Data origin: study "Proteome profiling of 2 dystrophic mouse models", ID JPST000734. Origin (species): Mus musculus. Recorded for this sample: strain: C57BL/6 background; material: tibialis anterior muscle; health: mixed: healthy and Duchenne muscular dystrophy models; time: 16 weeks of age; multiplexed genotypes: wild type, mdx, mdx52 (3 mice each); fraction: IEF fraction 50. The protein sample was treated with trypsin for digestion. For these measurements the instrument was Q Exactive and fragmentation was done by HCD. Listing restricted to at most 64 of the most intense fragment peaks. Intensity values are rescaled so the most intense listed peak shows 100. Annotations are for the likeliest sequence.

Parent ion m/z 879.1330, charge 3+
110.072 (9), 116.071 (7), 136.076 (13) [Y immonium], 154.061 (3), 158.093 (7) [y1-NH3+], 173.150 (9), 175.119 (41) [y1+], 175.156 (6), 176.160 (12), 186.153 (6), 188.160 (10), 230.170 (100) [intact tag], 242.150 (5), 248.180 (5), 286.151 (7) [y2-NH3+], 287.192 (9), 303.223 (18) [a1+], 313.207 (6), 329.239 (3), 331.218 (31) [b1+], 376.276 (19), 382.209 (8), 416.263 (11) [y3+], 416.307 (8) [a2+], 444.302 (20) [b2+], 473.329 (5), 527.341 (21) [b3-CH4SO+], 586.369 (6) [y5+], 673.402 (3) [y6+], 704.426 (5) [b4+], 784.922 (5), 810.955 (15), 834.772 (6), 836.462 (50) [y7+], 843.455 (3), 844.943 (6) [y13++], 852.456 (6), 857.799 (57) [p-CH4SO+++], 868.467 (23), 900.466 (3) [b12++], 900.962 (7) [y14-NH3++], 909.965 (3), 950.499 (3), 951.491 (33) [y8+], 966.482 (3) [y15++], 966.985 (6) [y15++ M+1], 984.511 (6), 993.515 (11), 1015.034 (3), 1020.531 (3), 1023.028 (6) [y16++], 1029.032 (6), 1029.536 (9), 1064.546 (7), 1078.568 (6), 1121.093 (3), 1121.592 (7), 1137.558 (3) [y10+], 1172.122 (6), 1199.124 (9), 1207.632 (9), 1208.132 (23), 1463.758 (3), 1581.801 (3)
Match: [+229.1629]-TLM[+15.9949]LNED[-18.0106]K[+229.1629]PADDYSAVLQR (0.75); or [+229.1629]-TLM[+15.9949]LNEDK[+229.1629]PAD[-18.0106]DYSAVLQR (0.10); or another sequence or form (0.15)
Too few site-determining ions to place the modification firmly.
Organism: Mus musculus; Observed mass: 2634.377 Da